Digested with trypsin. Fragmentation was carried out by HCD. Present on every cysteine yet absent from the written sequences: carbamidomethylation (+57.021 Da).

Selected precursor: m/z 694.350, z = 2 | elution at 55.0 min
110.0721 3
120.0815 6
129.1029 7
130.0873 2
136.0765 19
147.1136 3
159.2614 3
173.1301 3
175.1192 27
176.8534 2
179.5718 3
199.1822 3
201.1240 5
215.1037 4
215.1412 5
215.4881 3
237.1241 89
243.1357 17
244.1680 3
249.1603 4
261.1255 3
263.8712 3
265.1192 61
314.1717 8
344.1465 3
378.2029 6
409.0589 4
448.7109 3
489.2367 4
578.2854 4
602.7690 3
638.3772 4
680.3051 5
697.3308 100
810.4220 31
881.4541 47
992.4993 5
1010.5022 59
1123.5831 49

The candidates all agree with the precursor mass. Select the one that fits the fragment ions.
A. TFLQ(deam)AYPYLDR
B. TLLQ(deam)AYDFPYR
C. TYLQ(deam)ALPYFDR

C, TYLQ(deam)ALPYFDR. Matching the b and y ions to the spectrum gives 1 for A, 3 for B and 9 for C.

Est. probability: 99%
Peak annotations:
y5	697.3308
a2	237.1241
b2	265.1192
y8	1010.5022
y9	1123.5831
y7	881.4541
y6	810.4220
y1	175.1192
imm. Y	136.0765
LQ(deam) internal	243.1357
LQ(deam)A internal	314.1717
imm. F	120.0815
b3	378.2029
y5-NH3	680.3051
LQ(deam)-CO internal	215.1412
y8-H2O	992.4993
b5	578.2854
b4-H2O	489.2367
PY internal	261.1255